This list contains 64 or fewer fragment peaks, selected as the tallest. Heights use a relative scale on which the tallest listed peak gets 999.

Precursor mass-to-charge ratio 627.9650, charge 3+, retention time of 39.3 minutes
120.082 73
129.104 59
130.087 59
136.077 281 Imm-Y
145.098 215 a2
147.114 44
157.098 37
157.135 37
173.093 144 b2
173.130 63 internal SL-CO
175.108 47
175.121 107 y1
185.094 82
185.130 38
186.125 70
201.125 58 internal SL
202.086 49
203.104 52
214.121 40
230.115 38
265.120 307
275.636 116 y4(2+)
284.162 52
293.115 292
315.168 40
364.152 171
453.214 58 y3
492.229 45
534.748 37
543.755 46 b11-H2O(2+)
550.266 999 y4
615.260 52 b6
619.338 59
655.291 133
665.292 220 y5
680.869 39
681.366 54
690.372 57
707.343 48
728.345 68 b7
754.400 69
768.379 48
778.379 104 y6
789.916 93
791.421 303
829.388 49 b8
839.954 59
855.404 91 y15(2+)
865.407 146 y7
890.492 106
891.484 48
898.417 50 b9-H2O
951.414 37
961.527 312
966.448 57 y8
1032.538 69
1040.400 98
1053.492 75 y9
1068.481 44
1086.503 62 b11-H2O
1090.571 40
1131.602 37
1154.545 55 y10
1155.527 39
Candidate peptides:
#1 TAM[Oxidation]ASHLTSTSLDPYDR, firm, 99%
Mods: oxidation on M3; Formula: C78H124N22O30S; Monoisotopic mass: 1880.8574 Da; Matched intensity: 47%; Species: Homo sapiens; Order taken from the database: T1-A2, M3-H6, Y15-D16

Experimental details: The origin of the sample is Homo sapiens. How were the ions fragmented? By HCD.